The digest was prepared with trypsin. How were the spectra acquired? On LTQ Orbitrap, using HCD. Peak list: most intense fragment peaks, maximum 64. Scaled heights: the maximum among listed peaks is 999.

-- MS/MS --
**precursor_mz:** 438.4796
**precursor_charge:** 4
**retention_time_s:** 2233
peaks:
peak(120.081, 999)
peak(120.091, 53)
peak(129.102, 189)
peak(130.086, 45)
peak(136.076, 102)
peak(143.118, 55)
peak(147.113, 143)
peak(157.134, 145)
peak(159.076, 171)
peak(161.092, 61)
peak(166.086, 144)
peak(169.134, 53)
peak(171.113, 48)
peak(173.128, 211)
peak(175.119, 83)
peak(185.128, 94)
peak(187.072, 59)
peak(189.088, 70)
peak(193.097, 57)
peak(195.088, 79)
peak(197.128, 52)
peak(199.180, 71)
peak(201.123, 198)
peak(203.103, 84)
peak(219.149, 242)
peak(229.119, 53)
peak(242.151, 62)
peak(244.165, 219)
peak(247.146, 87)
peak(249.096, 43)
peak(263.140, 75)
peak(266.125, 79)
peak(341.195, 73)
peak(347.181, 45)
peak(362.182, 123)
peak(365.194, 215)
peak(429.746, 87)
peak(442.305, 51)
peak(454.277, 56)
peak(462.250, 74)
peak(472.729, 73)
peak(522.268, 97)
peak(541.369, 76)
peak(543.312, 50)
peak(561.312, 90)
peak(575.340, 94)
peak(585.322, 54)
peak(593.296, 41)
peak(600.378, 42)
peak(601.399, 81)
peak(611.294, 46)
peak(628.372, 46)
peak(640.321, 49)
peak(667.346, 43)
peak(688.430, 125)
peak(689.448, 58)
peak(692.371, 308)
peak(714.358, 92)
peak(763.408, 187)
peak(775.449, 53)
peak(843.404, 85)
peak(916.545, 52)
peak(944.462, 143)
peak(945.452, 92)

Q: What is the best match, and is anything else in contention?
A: QHVPVFVTEEMIGHK - 0.99

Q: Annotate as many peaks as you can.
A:
120.081  imm. F
365.194  b3
129.102  y1-H2O
944.462  y8
147.113  y1
522.268  y9²⁺
714.358  y6
561.312  b5
843.404  y7
266.125  b2
462.250  b4
472.729  y8²⁺
341.195  y3
454.277  y4
585.322  y5
543.312  b5-H2O
640.321  b11-H2O²⁺
130.086  y1-NH3
347.181  b3-H2O
249.096  b2-NH3

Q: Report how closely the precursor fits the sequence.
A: With a calculated m/z of 438.4791, the error comes to +1.2 ppm.

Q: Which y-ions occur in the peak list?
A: y1, y3, y4, y5, y6, y7, y8 and y9.

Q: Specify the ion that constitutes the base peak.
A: m/z 120.081: imm. F, the immonium ion of phenylalanine.